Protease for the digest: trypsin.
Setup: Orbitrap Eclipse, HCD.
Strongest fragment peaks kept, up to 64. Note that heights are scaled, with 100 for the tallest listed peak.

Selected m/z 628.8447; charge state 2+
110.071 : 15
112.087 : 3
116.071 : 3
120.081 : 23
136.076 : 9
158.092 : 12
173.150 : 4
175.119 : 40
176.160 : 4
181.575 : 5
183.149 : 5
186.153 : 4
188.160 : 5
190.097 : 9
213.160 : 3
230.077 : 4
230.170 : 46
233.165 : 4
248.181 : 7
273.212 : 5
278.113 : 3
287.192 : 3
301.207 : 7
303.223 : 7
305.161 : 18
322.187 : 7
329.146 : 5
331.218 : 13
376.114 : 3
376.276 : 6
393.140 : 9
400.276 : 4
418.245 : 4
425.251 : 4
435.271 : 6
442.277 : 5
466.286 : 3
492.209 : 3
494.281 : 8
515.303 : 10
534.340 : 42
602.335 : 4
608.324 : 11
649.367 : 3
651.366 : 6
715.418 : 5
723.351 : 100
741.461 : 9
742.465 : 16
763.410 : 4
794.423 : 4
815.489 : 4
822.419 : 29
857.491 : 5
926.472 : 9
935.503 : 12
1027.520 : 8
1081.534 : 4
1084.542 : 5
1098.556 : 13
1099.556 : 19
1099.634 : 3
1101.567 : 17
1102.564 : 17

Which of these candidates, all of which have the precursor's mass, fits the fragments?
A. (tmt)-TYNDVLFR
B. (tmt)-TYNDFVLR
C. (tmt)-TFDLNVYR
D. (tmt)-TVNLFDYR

(tmt)-TYNDVLFR, candidate A.

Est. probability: 99%
Peak identities: 112.087 -> Imm-R-NH3; 120.081 -> Imm-F; 136.076 -> Imm-Y; 158.092 -> y1-NH3; 175.119 -> y1; 213.160 -> int(VL); 230.077 -> int(ND); 230.170 -> cleaved tag; 278.113 -> int(YN); 303.223 -> a1; 305.161 -> y2-NH3; 322.187 -> y2; 329.146 -> int(NDV); 331.218 -> b1; 393.140 -> int(YND); 418.245 -> y3-NH3; 435.271 -> y3; 466.286 -> a2; 492.209 -> int(YNDV); 494.281 -> b2; 534.340 -> y4; 608.324 -> b3; 649.367 -> y5; 723.351 -> b4; 763.410 -> y6; 794.423 -> a5; 822.419 -> b5; 926.472 -> y7; 935.503 -> b6